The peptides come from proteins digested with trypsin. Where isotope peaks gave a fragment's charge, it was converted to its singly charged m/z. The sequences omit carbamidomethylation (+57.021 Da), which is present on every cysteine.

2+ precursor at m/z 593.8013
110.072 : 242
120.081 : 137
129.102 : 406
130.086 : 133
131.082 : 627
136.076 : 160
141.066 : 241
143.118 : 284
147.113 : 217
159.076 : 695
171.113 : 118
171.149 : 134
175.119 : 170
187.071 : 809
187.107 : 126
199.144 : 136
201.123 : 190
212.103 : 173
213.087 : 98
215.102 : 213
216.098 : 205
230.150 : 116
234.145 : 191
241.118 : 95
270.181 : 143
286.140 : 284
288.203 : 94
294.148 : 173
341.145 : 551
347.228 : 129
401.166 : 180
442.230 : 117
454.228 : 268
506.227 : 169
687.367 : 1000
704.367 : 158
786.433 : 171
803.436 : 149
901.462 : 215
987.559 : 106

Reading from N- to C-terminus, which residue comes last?
Lysine (K).

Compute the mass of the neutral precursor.
1185.588 Da = 2 × (m/z − 1.00728).

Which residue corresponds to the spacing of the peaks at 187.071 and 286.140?
The spacing comes out at 99.069. That corresponds to valine (V), residue mass 99.068.

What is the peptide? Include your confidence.
GEVDVPNEISK
Posterior probability: 99%
Next best: -

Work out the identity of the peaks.
147.113 (y1), 234.145 (y2), 347.228 (y3), 687.367 (y6), 786.433 (y7), 901.462 (y8), 187.071 (b2), 286.140 (b3), 401.166 (b4), 129.102 (y1-H2O), 130.086 (y1-NH3), 442.230 (y8-H2O++), 159.076 (a2), 187.107 (internal VD-CO), 201.123 (internal IS), 212.103 (internal PN), 215.102 (internal VD), 341.145 (internal PNE), 454.228 (internal PNEI)

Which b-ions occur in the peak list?
b2, b3 and b4.

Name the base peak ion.
Peak m/z 687.367 -> y6: the last 6 residues (PNEISK), charge 1+.